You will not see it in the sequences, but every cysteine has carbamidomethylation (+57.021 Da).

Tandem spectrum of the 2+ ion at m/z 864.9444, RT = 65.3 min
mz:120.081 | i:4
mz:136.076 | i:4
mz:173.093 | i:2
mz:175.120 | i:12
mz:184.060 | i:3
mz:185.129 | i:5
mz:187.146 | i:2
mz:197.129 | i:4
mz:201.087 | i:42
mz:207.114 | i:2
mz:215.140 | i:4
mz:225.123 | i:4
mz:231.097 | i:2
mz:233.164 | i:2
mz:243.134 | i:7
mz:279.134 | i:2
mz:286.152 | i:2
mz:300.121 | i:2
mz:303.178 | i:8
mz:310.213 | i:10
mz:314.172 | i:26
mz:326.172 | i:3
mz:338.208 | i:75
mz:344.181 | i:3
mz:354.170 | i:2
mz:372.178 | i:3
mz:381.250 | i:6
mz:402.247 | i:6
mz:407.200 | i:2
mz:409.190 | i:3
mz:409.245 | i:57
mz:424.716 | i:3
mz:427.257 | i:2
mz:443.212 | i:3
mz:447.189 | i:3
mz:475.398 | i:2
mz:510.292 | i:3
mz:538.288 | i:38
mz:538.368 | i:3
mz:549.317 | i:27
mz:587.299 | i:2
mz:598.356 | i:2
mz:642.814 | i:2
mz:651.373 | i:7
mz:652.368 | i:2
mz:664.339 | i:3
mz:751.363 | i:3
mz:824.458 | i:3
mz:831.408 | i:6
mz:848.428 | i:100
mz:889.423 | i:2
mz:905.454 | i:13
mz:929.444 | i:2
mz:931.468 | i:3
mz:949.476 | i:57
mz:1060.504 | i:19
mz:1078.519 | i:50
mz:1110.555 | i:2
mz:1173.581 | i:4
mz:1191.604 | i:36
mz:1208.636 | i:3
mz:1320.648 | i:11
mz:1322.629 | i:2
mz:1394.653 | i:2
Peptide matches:
1. [Gln->pyro-Glu]-QLLAELETPSDFVQR: 99%
Mods: cyclisation to pyroglutamate on the N-terminus
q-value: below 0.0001
From protein: Uncharacterized protein (FUG_LOCUS477522, A0A4E9EII6)
Measured neutral mass: 1727.874 Da
Residues whose order the peaks leave open: Q1-L2, P9-S10
Fragment annotation: [(175.120, "y1"), (303.178, "y2"), (402.247, "y3"), (549.317, "y4"), (664.339, "y5"), (848.428, "y7"), (424.716, "y7^2"), (949.476, "y8"), (1078.519, "y9"), (1191.604, "y10"), (1320.648, "y11"), (225.123, "b2"), (338.208, "b3"), (409.245, "b4"), (538.288, "b5"), (651.373, "b6"), (286.152, "y2-NH3"), (831.408, "y7-NH3"), (931.468, "y8-H2O"), (1060.504, "y9-H2O"), (587.299, "y10-H2O^2"), (207.114, "b2-H2O"), (197.129, "a2"), (310.213, "a3"), (381.250, "a4"), (510.292, "a5"), (173.093, "internal AE-CO"), (185.129, "internal LA"), (201.087, "internal AE"), (215.140, "internal EL-CO"), (231.097, "internal ET"), (243.134, "internal EL"), (300.121, "internal PSD"), (314.172, "internal LAE"), (326.172, "internal LET-H2O"), (344.181, "internal LET"), (372.178, "internal ELE"), (427.257, "internal LLAE"), (443.212, "internal AELE"), (447.189, "internal PSDF"), (120.081, "immonium F")]

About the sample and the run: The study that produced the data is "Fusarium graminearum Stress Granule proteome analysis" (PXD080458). Organism of origin: Fusarium graminearum. The sample: extract: stress granule-enriched fraction. The proteins were cleaved with trypsin. Data were collected on Q Exactive.